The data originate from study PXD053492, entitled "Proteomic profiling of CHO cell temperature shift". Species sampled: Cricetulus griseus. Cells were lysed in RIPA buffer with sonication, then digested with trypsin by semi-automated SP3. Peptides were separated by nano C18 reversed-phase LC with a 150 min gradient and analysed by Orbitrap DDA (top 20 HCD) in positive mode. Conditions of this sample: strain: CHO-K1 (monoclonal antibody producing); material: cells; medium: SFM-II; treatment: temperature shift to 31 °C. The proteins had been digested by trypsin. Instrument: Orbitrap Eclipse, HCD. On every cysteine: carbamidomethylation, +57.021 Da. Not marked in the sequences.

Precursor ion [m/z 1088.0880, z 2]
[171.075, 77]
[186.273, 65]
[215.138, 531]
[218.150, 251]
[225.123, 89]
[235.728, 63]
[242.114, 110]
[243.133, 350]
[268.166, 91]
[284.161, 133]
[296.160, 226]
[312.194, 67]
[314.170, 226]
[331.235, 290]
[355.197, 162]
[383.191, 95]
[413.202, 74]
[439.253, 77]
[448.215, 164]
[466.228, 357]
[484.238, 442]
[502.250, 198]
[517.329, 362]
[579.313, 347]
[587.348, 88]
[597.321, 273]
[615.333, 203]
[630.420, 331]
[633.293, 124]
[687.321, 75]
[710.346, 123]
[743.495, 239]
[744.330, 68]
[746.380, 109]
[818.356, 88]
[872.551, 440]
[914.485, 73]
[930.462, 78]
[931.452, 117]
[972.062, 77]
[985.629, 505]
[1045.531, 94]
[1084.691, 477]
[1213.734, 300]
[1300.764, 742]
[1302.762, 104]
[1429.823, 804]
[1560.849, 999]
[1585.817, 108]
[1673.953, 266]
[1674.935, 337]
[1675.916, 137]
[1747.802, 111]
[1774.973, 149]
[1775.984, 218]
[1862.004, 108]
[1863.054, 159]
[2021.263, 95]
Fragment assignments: 218.150: y2 | 331.235: y3 | 517.329: y5 | 630.420: y6 | 743.495: y7 | 872.551: y8 | 985.629: y9 | 1084.691: y10 | 1213.734: y11 | 1300.764: y12 | 1429.823: y13 | 1560.849: y14 | 1673.953: y15 | 1774.973: y16 | 1862.004: y17 | 243.133: b2 | 314.170: b3 | 502.250: b5 | 615.333: b6 | 746.380: b7 | 225.123: b2-H2O | 296.160: b3-H2O | 383.191: b4-H2O | 484.238: b5-H2O | 597.321: b6-H2O | 215.138: a2 | 1775.984: y16+i
Best hit: EIASTLMESEVLEILSVLAK, near certain, 99%
Modified residues: none
Elemental formula: C96H167N21O33S
Calculated mass: 2174.1756 Da
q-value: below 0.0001
Observed mass: 2174.161 Da